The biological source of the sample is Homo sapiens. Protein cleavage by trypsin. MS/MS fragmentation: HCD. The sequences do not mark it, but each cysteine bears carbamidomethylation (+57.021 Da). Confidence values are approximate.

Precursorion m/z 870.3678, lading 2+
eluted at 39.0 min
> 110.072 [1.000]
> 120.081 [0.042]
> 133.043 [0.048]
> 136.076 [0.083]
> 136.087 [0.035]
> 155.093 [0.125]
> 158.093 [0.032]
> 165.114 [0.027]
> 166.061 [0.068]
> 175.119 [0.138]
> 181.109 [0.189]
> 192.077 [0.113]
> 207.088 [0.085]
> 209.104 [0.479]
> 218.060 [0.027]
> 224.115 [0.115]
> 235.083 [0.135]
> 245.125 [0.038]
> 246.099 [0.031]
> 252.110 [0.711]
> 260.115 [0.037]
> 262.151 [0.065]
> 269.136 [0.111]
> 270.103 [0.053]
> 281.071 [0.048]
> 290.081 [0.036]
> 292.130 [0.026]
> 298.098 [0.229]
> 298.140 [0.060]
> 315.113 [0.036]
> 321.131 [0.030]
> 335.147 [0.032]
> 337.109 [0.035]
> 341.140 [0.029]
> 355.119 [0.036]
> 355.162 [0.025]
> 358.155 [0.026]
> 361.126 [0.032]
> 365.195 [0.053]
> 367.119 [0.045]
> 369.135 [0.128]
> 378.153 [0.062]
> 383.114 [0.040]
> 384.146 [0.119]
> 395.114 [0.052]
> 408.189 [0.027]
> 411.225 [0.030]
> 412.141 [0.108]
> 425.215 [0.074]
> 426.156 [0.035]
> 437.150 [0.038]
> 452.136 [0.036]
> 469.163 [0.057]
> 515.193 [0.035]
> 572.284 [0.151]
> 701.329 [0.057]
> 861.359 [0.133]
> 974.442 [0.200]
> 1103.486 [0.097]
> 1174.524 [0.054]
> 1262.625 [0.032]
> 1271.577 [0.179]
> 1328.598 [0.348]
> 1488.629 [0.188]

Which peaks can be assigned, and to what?
175.119 y1, 262.151 y2, 425.215 y3, 572.284 y4, 701.329 y5, 861.359 y6, 974.442 y7, 1103.486 y8, 1174.524 y9, 1271.577 y10, 1328.598 y11, 1488.629 y12, 252.110 b2, 412.141 b3, 469.163 b4, 158.093 y1-17, 245.125 y2-17, 408.189 y3-17, 224.115 a2, 384.146 a3, 218.060 internal-CG, 270.103 internal-HC-28, 290.081 internal-CE, 298.098 internal-HC, 298.140 internal-PAE, 315.113 internal-CGP, 355.119 internal-HCG, 355.162 internal-GPAE, 411.225 internal-PAEL, 437.150 internal-CEF, 110.072 Imm-H, 120.081 Imm-F, 133.043 Imm-C(cam), 136.076 Imm-Y

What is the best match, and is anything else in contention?
[Carbamyl]-AHCGPAELCEFYSR
Confidence: 99%

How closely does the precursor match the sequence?
The expected m/z is 870.3669, making the error +1.1 ppm.

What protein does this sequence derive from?
Tyrosine-protein kinase ZAP-70 (ZAP70, P43403), residues 76 to 89.

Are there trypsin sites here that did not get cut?
No missed cleavages.